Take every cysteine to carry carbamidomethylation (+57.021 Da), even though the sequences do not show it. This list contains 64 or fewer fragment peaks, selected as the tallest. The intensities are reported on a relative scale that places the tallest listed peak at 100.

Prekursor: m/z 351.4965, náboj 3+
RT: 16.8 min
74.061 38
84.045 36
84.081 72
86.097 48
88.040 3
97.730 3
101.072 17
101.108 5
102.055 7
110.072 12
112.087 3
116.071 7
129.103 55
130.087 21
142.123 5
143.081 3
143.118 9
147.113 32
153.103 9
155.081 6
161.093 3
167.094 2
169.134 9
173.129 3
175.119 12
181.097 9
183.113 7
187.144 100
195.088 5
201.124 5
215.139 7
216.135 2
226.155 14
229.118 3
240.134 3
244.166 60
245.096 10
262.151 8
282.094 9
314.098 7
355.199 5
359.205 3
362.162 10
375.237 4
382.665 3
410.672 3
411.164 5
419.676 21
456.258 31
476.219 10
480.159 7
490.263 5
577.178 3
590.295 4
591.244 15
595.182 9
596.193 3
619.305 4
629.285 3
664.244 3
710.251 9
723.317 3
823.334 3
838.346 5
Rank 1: TLKGGHMDR + a potassium ion in place of a proton (+37.956 Da) (site open)
Chance of being right: 45%
Neutral mass: 1051.468 Da
Fragment annotation: 74.061: a1 | 84.081: immonium K-NH3 | 86.097: immonium L/I | 101.108: immonium K | 110.072: immonium H | 112.087: immonium R-NH3 | 175.119: y1 | 187.144: a2 | 215.139: b2 | 410.672: y7-H2O 2+ | 411.164: y7-NH3 2+ | 419.676: y7 2+ | 476.219: y8 2+ | 710.251: y6 | 838.346: y7

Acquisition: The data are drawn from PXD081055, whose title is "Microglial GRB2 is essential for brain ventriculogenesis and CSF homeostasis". Source organism: Mus musculus. Conditions of this sample: material: whole brain; genotype: wild type (Grb2 fl/fl control). Proteolytic enzyme: trypsin. Fragmentation by HCD; spectra measured on Q Exactive Plus.